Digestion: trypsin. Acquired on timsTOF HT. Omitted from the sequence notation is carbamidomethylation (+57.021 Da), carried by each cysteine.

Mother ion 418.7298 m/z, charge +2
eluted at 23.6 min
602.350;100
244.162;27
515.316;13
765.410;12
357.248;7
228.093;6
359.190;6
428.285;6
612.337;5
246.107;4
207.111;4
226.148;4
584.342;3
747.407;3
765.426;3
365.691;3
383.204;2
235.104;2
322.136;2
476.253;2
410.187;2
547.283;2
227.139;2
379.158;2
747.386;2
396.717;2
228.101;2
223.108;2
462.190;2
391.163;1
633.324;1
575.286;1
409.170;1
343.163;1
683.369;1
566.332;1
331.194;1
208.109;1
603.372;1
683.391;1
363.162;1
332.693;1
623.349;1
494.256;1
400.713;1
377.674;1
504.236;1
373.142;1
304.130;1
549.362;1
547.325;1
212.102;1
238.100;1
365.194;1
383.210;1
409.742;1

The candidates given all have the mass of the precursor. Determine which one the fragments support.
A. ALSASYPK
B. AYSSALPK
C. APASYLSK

Answer: B
Matched b and y ion counts: 4 for A, 10 for B and 2 for C.

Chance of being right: 0.99
Marked peaks:
244.16: y2
357.25: y3
428.29: y4
515.32: y5
602.35: y6
765.41: y7
383.21: y7²⁺
235.10: b2
322.14: b3
409.17: b4
227.14: y2-NH3
584.34: y6-H2O
747.41: y7-H2O
304.13: b3-H2O
391.16: b4-H2O
462.19: b5-H2O
575.29: b6-H2O
207.11: a2
246.11: int(SSA)
359.19: int(SSAL)